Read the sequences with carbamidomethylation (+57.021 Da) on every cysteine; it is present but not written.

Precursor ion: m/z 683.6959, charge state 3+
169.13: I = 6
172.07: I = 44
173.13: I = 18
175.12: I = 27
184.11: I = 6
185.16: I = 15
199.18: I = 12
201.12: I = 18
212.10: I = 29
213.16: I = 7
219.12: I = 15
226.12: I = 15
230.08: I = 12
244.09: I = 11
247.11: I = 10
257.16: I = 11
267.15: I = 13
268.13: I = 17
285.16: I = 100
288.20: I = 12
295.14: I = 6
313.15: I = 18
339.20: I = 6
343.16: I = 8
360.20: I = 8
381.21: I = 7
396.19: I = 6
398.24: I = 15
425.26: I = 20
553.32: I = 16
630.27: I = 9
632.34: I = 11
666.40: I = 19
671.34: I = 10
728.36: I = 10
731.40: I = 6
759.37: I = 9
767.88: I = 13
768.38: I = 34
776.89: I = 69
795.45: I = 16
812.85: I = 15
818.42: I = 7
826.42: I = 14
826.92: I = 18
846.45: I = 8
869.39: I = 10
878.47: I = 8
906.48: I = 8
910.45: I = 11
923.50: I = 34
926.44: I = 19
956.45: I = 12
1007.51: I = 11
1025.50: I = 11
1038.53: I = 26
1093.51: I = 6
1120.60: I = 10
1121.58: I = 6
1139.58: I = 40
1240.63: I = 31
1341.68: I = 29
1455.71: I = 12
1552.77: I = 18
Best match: NGLLVPNTTTDQELQHIR
Certainty: very high, 99%
Formula: C87H145N27O30
Precursor error: +0.4 ppm
Neutral mass: 2048.066 Da
Ion assignments:
- y_1, 175.12
- y_2, 288.20
- y_3, 425.26
- y_4, 553.32
- y_5, 666.40
- y_6, 795.45
- y_7, 923.50
- y_8, 1038.53
- y_9, 1139.58
- y_10, 1240.63
- y_11, 1341.68
- y_11^2+, 671.34
- y_12, 1455.71
- y_12^2+, 728.36
- y_13, 1552.77
- y_13^2+, 776.89
- y_14^2+, 826.42
- b_2, 172.07
- b_3, 285.16
- b_4, 398.24
- y_7-NH3, 906.48
- y_13-H2O^2+, 767.88
- y_13-NH3^2+, 768.38
- b_3-H2O, 267.15
- b_3-NH3, 268.13
- b_4-NH3, 381.21
- a_3, 257.16
- PN-CO internal, 184.11
- LV-CO internal, 185.16
- PN internal, 212.10
- LV internal, 213.16
- DQ internal, 244.09
- PNT-H2O internal, 295.14
- PNT internal, 313.15
- PNTTTD internal, 630.27
- y_14^2+ isotope, 826.92

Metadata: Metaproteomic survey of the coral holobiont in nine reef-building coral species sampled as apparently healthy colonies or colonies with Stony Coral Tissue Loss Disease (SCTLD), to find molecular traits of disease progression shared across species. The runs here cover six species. Sample conditions: organism: Dichocoenia stokesii; material: coral nubbin (tissue with skeleton). Proteins were digested with trypsin. The data come from Orbitrap Fusion Lumos.